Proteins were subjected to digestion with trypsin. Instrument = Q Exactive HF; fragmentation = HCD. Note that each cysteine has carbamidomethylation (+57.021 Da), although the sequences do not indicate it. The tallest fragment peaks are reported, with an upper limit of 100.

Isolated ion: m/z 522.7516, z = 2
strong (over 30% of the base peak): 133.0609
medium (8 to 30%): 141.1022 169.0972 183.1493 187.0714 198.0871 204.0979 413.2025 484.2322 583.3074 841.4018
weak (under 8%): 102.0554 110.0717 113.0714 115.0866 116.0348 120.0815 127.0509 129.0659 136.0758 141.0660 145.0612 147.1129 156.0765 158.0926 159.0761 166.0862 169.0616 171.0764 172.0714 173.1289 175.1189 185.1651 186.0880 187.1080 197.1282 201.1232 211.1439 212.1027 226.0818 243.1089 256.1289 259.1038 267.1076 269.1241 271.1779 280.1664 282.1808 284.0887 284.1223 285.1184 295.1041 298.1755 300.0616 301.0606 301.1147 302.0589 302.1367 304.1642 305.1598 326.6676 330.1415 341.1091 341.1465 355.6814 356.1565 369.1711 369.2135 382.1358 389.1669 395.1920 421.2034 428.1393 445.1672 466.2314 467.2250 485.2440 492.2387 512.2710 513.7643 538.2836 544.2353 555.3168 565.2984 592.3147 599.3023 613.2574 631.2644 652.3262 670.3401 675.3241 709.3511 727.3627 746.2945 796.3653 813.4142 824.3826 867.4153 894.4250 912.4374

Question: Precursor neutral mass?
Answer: 1043.489 Da, where the mass equals 2 times (m/z − 1.00728).

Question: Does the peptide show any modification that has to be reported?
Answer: None to report.

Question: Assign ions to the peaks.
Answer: [(133.0609, "y1"), (204.0979, "y2"), (169.0972, "b2"), (282.1808, "b3"), (369.2135, "b4"), (583.3074, "b6"), (670.3401, "b7"), (727.3627, "b8"), (841.4018, "b9"), (912.4374, "b10"), (116.0348, "y1-17"), (186.0880, "y2-18"), (187.0714, "y2-17"), (301.1147, "y3-17"), (445.1672, "y5-17"), (544.2353, "y6-17"), (746.2945, "y8-17"), (466.2314, "b5-18"), (565.2984, "b6-18"), (652.3262, "b7-18"), (709.3511, "b8-18"), (824.3826, "b9-17"), (894.4250, "b10-18"), (141.1022, "a2"), (555.3168, "a6"), (813.4142, "a9"), (127.0509, "internal SG-18"), (145.0612, "internal SG"), (172.0714, "internal GN"), (173.1289, "internal LS-28"), (183.1493, "internal PL-28"), (187.1080, "internal VS"), (201.1232, "internal LS"), (211.1439, "internal PL"), (243.1089, "internal GNA"), (259.1038, "internal SGN"), (280.1664, "internal PLS-18"), (284.1223, "internal SDV-18"), (298.1755, "internal PLS"), (302.1367, "internal SDV"), (330.1415, "internal SGNA"), (389.1669, "internal SDVS"), (413.2025, "internal PLSD"), (512.2710, "internal PLSDV"), (599.3023, "internal PLSDVS")]

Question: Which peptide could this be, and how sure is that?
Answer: APLSDVSGNAN
Match confidence: very high

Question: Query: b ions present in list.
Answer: b2, b3, b4, b6, b7, b8, b9 and b10.

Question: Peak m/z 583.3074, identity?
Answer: m/z 583.3074 represents b6, namely the first 6 residues (APLSDV), charge 1+.

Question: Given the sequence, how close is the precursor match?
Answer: The computed m/z is 522.7515; the error is therefore +0.3 ppm.